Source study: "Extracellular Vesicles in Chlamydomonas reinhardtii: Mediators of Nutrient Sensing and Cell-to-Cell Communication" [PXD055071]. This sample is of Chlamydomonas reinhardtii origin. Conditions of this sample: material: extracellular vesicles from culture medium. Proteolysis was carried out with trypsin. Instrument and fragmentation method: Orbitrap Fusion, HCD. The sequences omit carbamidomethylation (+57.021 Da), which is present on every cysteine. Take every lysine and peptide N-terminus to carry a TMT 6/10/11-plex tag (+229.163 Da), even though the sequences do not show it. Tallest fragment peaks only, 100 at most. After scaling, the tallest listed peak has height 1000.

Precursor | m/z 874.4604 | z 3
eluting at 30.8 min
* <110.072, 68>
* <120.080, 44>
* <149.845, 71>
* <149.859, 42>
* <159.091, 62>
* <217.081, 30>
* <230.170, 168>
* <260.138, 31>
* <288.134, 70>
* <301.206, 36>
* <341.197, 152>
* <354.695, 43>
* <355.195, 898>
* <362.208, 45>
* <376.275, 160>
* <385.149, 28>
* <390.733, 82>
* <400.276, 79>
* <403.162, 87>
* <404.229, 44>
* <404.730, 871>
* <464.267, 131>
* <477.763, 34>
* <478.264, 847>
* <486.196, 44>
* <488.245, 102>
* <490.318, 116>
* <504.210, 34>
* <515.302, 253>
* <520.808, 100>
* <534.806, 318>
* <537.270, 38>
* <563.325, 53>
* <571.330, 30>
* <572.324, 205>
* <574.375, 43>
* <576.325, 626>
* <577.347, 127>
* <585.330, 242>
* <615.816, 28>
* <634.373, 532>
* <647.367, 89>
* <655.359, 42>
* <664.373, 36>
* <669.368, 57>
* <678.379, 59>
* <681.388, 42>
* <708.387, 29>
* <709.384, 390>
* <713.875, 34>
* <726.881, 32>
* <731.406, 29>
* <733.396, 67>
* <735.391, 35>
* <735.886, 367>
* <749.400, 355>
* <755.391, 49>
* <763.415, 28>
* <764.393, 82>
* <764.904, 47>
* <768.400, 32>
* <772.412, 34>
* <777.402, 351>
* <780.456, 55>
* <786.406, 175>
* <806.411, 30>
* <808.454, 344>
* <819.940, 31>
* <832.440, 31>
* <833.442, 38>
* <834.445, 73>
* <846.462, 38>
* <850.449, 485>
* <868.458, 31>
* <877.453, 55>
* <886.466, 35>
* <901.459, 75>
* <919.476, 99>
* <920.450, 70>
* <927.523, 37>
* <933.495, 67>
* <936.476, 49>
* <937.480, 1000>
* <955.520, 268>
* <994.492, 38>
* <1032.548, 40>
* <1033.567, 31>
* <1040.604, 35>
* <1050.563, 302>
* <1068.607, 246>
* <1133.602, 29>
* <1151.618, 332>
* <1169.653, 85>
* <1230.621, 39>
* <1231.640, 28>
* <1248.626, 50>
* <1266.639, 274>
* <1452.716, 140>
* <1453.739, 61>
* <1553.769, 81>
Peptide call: AVN(+0.98)GHVFITWDTLSTDGSNK
Assignment confidence: 0.99
Modifications: deamidation on N3 | Formula: C111[13C]8H183N27[15N]2O37 | Precursor mass error: +2.1 ppm | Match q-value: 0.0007 | From protein: Kringle domain-containing protein (CHLRE_05g240900v5, A0A2K3DT71) | Location: 527-546 | Organism: Chlamydomonas reinhardtii | Order not fixed by the main ion series: none
Identified fragments: y1 (376.275), y2 (490.318), y3 (577.347), y4 (634.373), y5 (749.400), y6 (850.449), y7 (937.480), y8 (1050.563), y9 (1151.618), y10 (1266.639), y11 (1452.716), y12 (1553.769), b1 (301.206), b2 (400.276), b3 (515.302), b4 (572.324), b5 (709.384), b5++ (355.195), b6 (808.454), b6++ (404.730), b7 (955.520), b7++ (478.264), b8 (1068.607), b8++ (534.806), b9 (1169.653), b9++ (585.330), b11++ (735.886), b12++ (786.406), b14++ (886.466), y6-H2O (832.440), y7-H2O (919.476), y7-NH3 (920.450), y8-H2O (1032.548), y9-H2O (1133.602), y10-H2O (1248.626), b9-H2O++ (576.325), b10-H2O++ (669.368), b11-NH3 (1453.739), b11-H2O++ (726.881), b12-H2O++ (777.402), b14-H2O++ (877.453), a5 (681.388), a6 (780.456), a7 (927.523), a8 (1040.604), precursor-H2O+++ (868.458), internal-DT (217.081), internal-TW-CO (260.138), internal-TW (288.134), internal-FIT (362.208), internal-TWD-H2O (385.149), internal-TWD (403.162), internal-TWDT (504.210), Imm-H (110.072), Imm-F (120.080), Imm-W (159.091), tag ion (230.170)